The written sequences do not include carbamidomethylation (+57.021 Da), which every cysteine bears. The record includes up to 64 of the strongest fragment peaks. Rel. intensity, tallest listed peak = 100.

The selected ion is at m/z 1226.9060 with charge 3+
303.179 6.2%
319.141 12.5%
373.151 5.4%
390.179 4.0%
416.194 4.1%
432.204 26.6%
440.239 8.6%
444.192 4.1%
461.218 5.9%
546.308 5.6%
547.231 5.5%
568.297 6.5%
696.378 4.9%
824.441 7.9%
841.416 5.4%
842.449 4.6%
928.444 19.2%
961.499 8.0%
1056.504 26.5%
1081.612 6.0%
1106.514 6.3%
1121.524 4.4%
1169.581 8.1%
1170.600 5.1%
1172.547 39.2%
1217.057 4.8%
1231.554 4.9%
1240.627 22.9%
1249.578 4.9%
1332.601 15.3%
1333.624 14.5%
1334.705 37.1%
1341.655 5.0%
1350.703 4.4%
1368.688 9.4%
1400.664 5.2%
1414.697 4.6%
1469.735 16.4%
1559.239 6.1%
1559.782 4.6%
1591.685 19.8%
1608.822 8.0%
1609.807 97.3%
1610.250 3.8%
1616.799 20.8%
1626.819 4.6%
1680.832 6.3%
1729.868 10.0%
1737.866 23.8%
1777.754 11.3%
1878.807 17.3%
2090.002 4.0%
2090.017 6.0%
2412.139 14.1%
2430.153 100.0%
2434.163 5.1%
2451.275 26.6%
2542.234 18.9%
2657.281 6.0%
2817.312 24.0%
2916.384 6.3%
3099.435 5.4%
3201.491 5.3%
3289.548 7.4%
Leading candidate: GNFAATSNVCNLPNESSGEIFTQAIQSCLQHQR, 0.99
Calculated monoisotopic mass: 3677.6951 Da
Precursor mass error: +0.3 ppm
Share of listed intensity explained: 43%
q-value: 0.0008
Organism: Streptomyces rimosus
Measured neutral mass: 3677.696 Da
Assignments:
mz,ion
303.179,y2
319.141,b3
373.151,b4-NH3
390.179,b4
440.239,y3
444.192,b5-NH3
461.218,b5
568.297,y4
841.416,y6
928.444,y7
1056.504,y8
1169.581,y9
1231.554,b12-H2O
1240.627,y10
1249.578,b12
1368.688,y11
1469.735,y12
1559.239,y27++
1616.799,y13
2090.002,y18
2412.139,y21-H2O
2430.153,y21
2657.281,y23
2817.312,y24
2916.384,y25
3099.435,y27-H2O
3201.491,y28-NH3
3289.548,y29

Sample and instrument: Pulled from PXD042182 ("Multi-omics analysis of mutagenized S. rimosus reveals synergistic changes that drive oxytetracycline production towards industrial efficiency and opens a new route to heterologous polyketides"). The sample was sourced from Streptomyces rimosus subsp. rimosus. Conditions of this sample: material: cells. The digest was prepared with trypsin. Instrument: Q Exactive HF. Multiply charged fragments may be listed at their singly charged m/z, since the data were charge-deconvoluted.